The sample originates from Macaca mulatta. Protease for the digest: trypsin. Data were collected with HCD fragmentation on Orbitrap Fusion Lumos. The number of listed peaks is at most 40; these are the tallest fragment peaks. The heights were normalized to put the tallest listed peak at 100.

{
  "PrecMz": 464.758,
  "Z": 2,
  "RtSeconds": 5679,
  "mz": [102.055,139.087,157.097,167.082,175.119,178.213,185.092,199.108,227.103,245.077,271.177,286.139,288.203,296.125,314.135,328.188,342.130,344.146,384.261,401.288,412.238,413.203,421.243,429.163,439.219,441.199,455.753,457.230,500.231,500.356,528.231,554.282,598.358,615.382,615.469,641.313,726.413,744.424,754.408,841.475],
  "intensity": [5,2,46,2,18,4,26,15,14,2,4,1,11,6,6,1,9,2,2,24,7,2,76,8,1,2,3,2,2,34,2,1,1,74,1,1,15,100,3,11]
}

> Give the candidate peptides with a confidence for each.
{"SPEDVLIR": 0.99}

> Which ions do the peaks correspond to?
102.055 = imm(E); 157.097 = a2; 167.082 = b2-H2O; 175.119 = y1; 185.092 = b2; 199.108 = internal-PE-CO; 227.103 = internal-PE; 245.077 = internal-ED; 271.177 = y2-NH3; 286.139 = a3; 288.203 = y2; 296.125 = b3-H2O; 314.135 = b3; 328.188 = internal-DVL; 342.130 = internal-PED; 344.146 = internal-EDV; 384.261 = y3-NH3; 401.288 = y3; 412.238 = y7-H2O^2; 421.243 = y7^2; 429.163 = b4; 441.199 = internal-PEDV; 455.753 = precursor-H2O^2; 457.230 = internal-EDVL; 500.356 = y4; 528.231 = b5; 554.282 = internal-PEDVL; 598.358 = y5-NH3; 615.382 = y5; 641.313 = b6; 726.413 = y6-H2O; 744.424 = y6; 841.475 = y7